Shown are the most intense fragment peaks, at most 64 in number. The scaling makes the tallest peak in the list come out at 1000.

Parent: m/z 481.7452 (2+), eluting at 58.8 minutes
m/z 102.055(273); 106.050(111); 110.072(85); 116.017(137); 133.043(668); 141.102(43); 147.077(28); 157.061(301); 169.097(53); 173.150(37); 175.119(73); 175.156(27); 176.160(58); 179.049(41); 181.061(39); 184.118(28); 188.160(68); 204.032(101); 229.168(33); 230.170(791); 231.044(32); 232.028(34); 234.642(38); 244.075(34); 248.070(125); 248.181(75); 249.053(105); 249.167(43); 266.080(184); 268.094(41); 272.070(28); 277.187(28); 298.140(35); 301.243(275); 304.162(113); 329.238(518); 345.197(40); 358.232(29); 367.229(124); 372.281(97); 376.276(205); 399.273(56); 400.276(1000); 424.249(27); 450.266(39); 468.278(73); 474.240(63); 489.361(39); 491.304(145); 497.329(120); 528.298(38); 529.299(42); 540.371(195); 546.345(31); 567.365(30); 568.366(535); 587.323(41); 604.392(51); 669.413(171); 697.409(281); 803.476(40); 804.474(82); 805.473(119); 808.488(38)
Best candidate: (+229.16)-VAPAEC(+57.02)S
Confidence: near certain, 98%
Chemical formula: C37[13C]4H68N9[15N]O14S | Theoretical neutral mass: 961.4742 Da | Explained intensity: 64% | Cleavages seen: 6 of 6 | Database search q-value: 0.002 | Order not shown by the fragments: none
Labelled peaks: b2 (400.276) | tag ion (230.170) | imm(C(cam)) (133.043) | b4 (568.366) | b1 (329.238) | b5 (697.409) | a1 (301.243) | imm(E) (102.055) | a4 (540.371) | y2 (266.080) | a5 (669.413) | y2-H2O (248.070) | b3 (497.329) | y1 (106.050) | a2 (372.281) | int PAE (298.140)

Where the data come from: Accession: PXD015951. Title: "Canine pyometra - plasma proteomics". The sample analysed here came from Canis lupus familiaris. The sample: material: blood plasma. The protease here was trypsin. Measured on Q Exactive Plus.